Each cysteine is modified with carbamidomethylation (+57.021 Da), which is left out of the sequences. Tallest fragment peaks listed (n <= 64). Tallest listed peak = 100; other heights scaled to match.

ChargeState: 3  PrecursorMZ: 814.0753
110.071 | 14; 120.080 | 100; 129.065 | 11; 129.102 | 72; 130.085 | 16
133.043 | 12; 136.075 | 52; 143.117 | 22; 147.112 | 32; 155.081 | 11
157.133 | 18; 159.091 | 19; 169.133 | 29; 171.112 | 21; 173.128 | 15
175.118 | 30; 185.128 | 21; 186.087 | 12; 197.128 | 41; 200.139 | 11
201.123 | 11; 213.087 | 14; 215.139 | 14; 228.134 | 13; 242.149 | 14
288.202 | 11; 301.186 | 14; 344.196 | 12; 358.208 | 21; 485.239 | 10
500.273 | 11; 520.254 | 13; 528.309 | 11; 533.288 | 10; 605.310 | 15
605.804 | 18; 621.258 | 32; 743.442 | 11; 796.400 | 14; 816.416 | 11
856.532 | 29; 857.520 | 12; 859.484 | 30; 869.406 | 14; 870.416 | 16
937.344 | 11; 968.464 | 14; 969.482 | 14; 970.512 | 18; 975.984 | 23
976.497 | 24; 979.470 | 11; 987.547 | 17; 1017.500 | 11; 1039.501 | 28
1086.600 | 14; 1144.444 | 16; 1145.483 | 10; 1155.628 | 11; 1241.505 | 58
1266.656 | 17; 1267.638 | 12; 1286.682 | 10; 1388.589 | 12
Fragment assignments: imm. F (120.080) | y1-H2O (129.102) | y1-NH3 (130.085) | imm. C(cam) (133.043) | imm. Y (136.075) | a2 (143.117) | y1 (147.112) | b2 (171.112) | y2-H2O (200.139) | y2-NH3 (201.123) | int. PVF (344.196) | int. FIP (358.208) | y11 2+ (621.258) | b7 (743.442) | b8 (856.532) | y10 (1144.444) | y11 (1241.505) | y12 (1388.589)
Putative peptide: VAKPTVFIPVFPGTNCEYDSAK 90%
Chemical formula: C112H170N26O33S; Calculated mass: 2439.2144 Da; Precursor error: -4.2 ppm; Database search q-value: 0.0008; Residues whose order the peaks leave open: V1-A2, K3-F7, P9-V10, G13-A21

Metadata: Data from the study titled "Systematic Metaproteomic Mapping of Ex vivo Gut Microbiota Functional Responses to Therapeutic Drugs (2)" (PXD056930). Recorded for this sample: organism: human gut metagenome; material: feces (ex vivo cultured gut microbiota). Digestion of the proteins employed trypsin. Peptides were fragmented with HCD and the spectra were recorded on Orbitrap Exploris 480.